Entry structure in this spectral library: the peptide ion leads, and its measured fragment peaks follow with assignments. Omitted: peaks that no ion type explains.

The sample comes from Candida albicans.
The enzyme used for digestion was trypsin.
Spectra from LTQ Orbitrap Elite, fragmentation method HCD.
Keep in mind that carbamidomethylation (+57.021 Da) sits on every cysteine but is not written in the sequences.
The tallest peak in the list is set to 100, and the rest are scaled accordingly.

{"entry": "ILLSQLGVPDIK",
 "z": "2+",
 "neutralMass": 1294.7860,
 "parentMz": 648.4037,
 "msms": [[956.55,21,"y9"],[628.37,25,"y6"],[472.28,90,"y4"],[329.18,17,"internal LSQ"],[326.17,18,"internal PDI"],[311.17,20,"internal LSQ-H2O"],[260.20,51,"y2"],[227.18,82,"b2"],[199.18,100,"a2"],[147.11,54,"y1"],[130.09,28,"y1-NH3"],[129.10,62,"y1-H2O"],[101.07,38,"immonium Q"]]}
Reliability: almost certain